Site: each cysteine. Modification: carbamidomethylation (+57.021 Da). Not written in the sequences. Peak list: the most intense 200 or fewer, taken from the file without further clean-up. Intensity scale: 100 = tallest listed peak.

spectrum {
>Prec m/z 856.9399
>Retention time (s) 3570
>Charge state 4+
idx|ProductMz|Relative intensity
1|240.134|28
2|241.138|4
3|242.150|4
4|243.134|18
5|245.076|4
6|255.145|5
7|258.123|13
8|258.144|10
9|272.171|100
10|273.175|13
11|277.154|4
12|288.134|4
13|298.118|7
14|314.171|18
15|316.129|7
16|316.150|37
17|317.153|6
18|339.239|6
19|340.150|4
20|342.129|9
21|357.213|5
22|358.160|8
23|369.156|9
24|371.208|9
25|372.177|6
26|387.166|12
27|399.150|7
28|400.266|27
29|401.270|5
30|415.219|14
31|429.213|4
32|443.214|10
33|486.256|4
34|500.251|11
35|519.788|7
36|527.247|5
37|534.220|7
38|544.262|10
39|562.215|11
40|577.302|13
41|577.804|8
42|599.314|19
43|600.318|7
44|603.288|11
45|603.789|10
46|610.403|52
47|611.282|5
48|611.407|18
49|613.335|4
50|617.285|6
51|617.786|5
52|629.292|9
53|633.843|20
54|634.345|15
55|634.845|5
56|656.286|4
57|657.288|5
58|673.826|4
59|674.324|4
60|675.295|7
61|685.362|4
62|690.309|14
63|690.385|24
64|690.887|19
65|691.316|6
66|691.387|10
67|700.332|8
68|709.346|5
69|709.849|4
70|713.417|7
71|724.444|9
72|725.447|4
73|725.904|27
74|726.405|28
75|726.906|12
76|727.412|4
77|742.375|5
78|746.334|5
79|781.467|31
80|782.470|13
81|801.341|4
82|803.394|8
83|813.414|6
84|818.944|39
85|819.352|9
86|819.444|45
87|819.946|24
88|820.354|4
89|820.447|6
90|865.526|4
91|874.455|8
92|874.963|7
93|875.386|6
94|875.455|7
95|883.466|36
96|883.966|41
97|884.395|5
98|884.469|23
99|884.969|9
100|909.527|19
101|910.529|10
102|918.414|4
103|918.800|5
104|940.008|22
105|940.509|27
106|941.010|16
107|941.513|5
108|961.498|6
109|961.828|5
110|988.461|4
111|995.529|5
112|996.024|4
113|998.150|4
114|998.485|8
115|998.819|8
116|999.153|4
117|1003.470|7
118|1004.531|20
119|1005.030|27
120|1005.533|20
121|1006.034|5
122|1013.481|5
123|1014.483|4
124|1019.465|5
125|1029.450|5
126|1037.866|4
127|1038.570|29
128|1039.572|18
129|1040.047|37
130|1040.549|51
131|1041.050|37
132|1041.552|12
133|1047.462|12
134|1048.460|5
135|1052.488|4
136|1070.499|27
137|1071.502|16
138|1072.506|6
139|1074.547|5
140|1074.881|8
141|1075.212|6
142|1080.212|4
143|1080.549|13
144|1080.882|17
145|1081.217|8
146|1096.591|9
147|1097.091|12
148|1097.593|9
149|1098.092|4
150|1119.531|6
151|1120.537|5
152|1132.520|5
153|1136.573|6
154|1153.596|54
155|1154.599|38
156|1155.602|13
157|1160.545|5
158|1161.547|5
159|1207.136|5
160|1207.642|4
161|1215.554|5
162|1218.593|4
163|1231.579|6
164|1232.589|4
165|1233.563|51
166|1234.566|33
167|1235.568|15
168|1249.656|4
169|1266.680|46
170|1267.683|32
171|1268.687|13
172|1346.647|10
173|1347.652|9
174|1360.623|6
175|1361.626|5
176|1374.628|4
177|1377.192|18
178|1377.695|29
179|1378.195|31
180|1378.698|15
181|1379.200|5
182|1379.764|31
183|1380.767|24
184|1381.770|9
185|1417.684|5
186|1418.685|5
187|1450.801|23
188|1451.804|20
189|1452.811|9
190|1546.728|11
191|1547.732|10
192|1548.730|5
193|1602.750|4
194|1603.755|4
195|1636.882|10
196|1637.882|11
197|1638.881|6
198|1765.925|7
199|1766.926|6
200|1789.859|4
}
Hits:
1. SVEVEKPEDGYLAEIEWALLDEQGNPLKPR (near certain, 99%)
PTMs: none
Elemental formula: C153H238N38O51
Calculated monoisotopic mass: 3423.7198 Da
Precursor mass error: +3.1 ppm
Share of listed intensity explained: 85%
Backbone bonds with an ion: 24 of 29
Source protein: Trigger factor (tig, B5Y8Q5)
Position in protein: 151-180
Precursor neutral mass: 3423.730 Da
Fragment ions: 272.171: y2, 400.266: y3, 610.403: y5, 724.444: y6, 781.467: y7, 909.527: y8, 1038.570: y9, 519.788: y9²⁺, 1153.596: y10, 577.302: y10²⁺, 1266.680: y11, 633.843: y11²⁺, 1379.764: y12, 690.385: y12²⁺, 1450.801: y13, 725.904: y13²⁺, 1636.882: y14, 818.944: y14²⁺, 1765.925: y15, 883.466: y15²⁺, 940.008: y16²⁺, 1004.531: y17²⁺, 1040.047: y18²⁺, 1096.591: y19²⁺, 1377.192: y24²⁺, 1080.212: y28³⁺, 316.150: b3, 415.219: b4, 544.262: b5, 1013.481: b9, 1070.499: b10, 1233.563: b11, 617.285: b11²⁺, 1346.647: b12, 673.826: b12²⁺, 1417.684: b13, 709.346: b13²⁺, 1546.728: b14, 1136.573: b20²⁺, 255.145: y2-NH3, 1249.656: y11-NH3, 874.455: y15-H2O²⁺, 995.529: y17-H2O²⁺, 1052.488: b10-H2O, 1215.554: b11-H2O, 240.134: internal EK-H2O, 243.134: internal EI, 245.076: internal ED, 258.123: internal WA, 258.144: internal EK, 277.154: internal YL, 288.134: internal EW-CO, 298.118: internal EW-H2O, 314.171: internal LAE, 316.129: internal EW, 339.239: internal PLK, 340.150: internal EVE-H2O, 342.129: internal PED, 357.213: internal VEK, 358.160: internal EVE, 369.156: internal EWA-H2O, 371.208: internal WAL, 372.177: internal EIE, 387.166: internal EWA, 399.150: internal PEDG, 429.213: internal IEW, 443.214: internal AEIE, 486.256: internal EVEK, 500.251: internal IEWA, 562.215: internal PEDGY, 675.295: internal PEDGYL, 241.138: internal EK-H2O isotope, 273.175: y2 isotope, 317.153: b3 isotope, 401.270: y3 isotope, 577.804: y10²⁺ isotope, 611.407: y5 isotope, 617.786: b11²⁺ isotope, 634.345: y11²⁺ isotope, 634.845: y11²⁺ 2nd isotope, 674.324: b12²⁺ isotope, 690.887: y12²⁺ isotope, 691.387: y12²⁺ 2nd isotope, 709.849: b13²⁺ isotope, 725.447: y6 isotope, 726.405: y13²⁺ isotope, 726.906: y13²⁺ 2nd isotope, 727.412: y13²⁺ 3rd isotope, 782.470: y7 isotope, 819.444: y14²⁺ isotope, 819.946: y14²⁺ 2nd isotope, 820.447: y14²⁺ 3rd isotope, 874.963: y15-H2O²⁺ isotope, 883.966: y15²⁺ isotope, 884.469: y15²⁺ 2nd isotope, 884.969: y15²⁺ 3rd isotope, 910.529: y8 isotope, 940.509: y16²⁺ isotope, 941.010: y16²⁺ 2nd isotope, 941.513: y16²⁺ 3rd isotope, 996.024: y17-H2O²⁺ isotope, 1005.030: y17²⁺ isotope, 1005.533: y17²⁺ 2nd isotope, 1006.034: y17²⁺ 3rd isotope, 1014.483: b9 isotope, 1039.572: y9 isotope, 1040.549: y18²⁺ isotope, 1041.050: y18²⁺ 2nd isotope, 1041.552: y18²⁺ 3rd isotope, 1071.502: b10 isotope, 1072.506: b10 2nd isotope, 1080.549: y28³⁺ isotope, 1080.882: y28³⁺ 2nd isotope, 1081.217: y28³⁺ 3rd isotope, 1097.091: y19²⁺ isotope, 1097.593: y19²⁺ 2nd isotope, 1098.092: y19²⁺ 3rd isotope, 1154.599: y10 isotope, 1155.602: y10 2nd isotope, 1234.566: b11 isotope, 1235.568: b11 2nd isotope, 1267.683: y11 isotope, 1268.687: y11 2nd isotope, 1347.652: b12 isotope, 1377.695: y24²⁺ isotope, 1378.195: y24²⁺ 2nd isotope, 1378.698: y24²⁺ 3rd isotope, 1380.767: y12 isotope, 1381.770: y12 2nd isotope, 1418.685: b13 isotope, 1451.804: y13 isotope, 1452.811: y13 2nd isotope, 1547.732: b14 isotope, 1548.730: b14 2nd isotope, 1637.882: y14 isotope, 1638.881: y14 2nd isotope, 1766.926: y15 isotope

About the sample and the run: Sample details: organism: SEM1b microbial consortium (Ruminiclostridium thermocellum, Coprothermobacter proteolyticus, Methanothermobacter thermautotrophicus and others); material: cells from culture; medium: spruce cellulose medium; time: 23 h. Enzyme used for proteolysis: trypsin. Tandem mass spectra were obtained on Q Exactive by means of HCD fragmentation.